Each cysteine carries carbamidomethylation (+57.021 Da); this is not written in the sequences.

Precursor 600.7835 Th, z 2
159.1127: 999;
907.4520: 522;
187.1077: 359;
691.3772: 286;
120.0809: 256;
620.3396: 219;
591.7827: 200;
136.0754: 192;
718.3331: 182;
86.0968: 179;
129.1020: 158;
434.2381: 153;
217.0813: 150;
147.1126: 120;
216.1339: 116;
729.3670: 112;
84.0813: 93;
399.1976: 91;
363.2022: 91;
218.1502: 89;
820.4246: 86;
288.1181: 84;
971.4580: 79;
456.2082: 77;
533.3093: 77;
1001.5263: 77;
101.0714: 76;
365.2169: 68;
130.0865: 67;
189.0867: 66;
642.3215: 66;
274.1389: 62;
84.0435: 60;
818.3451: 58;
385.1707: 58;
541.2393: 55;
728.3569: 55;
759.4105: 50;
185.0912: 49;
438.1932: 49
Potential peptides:
#1 Q[Deamidated]TGGQSFEFAK	about even
#2 QTGGQ[Deamidated]SFEFAK	less likely
Observed mass: 1199.552 Da
Interpreted peaks (first sequence): immonium F (120.0809) | y1-H2O (129.1020) | y1 (147.1126) | immonium K-NH3 (84.0813) | y2 (218.1502) | b3 (288.1181) | immonium Q (101.0714) | y3 (365.2169) | y1-NH3 (130.0865) | immonium E-H2O (84.0435) | y6 (728.3569)

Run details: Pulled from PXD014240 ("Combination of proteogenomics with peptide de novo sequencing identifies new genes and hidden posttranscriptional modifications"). Organism(s): Sordaria macrospora. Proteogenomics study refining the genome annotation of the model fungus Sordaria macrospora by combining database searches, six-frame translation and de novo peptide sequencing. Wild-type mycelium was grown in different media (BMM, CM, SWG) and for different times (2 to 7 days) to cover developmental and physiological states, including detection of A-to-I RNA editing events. Protease used: trypsin.